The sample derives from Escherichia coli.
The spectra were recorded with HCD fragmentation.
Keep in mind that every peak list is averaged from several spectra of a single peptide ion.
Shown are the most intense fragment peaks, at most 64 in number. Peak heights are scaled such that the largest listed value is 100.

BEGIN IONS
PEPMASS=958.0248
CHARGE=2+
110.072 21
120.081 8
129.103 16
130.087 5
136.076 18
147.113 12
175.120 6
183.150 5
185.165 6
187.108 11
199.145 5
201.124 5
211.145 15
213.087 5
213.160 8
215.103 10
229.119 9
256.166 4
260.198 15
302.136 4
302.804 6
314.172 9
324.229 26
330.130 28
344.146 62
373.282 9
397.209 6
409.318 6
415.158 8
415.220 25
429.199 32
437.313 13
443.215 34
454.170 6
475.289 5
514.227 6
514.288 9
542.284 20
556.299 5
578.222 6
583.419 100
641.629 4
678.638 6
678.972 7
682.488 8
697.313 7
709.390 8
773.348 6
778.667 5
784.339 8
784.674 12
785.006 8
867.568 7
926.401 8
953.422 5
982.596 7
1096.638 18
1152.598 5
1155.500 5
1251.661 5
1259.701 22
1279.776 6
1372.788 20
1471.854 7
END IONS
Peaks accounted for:
y1-H2O 129.103
y1-NH3 130.087
imm. Y 136.076
y1 147.113
a2 201.124
b2 229.119
y2 260.198
internal DVV 314.172
internal PLL 324.229
internal DDV 330.130
b3 344.146
y3 373.282
a4 415.220
internal DDVV 429.199
internal PLLI 437.313
b4 443.215
internal VVLY 475.289
a5 514.288
b5 542.284
y5 583.419
y6 682.488
y8 867.568
y9 982.596
Peptide call: IDDVVLYN[Deamidated]DNAVPLLIK 0.98
Modified residues: deamidation on N8
Theoretical neutral mass: 1914.0350 Da
Matched intensity: 59%
Backbone bonds with an ion: 11 of 16